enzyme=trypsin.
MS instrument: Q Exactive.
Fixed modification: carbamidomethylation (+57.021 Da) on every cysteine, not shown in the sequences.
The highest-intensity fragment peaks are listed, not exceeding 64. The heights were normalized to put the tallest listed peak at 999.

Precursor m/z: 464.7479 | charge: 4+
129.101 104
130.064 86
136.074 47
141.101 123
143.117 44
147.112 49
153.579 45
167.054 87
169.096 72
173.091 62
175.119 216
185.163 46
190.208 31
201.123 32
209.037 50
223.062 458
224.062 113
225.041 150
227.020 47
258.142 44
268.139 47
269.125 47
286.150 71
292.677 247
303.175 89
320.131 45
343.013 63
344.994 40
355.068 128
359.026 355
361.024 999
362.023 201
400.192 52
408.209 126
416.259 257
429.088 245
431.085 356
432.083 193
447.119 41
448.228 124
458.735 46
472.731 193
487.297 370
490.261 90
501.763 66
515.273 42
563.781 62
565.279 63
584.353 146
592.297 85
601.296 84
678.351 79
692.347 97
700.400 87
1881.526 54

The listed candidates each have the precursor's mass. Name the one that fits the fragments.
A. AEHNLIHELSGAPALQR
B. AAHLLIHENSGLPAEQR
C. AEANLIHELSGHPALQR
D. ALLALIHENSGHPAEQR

A - AEHNLIHELSGAPALQR. Per candidate, the matched b and y ions number 11 for A, 2 for B, 6 for C and 2 for D.

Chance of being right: 0.99
Ion assignments:
| m/z | ion |
|---|---|
| 173.091 | a2 |
| 175.119 | y1 |
| 258.142 | internal-LSG |
| 286.150 | y2-NH3 |
| 292.677 | y5++ |
| 303.175 | y2 |
| 320.131 | b3-H2O |
| 408.209 | b7++ |
| 416.259 | y3 |
| 472.731 | b8++ |
| 487.297 | y4 |
| 563.781 | b10-H2O++ |
| 565.279 | b5 |
| 584.353 | y5 |
| 592.297 | b11-H2O++ |
| 601.296 | b11++ |
| 678.351 | b6 |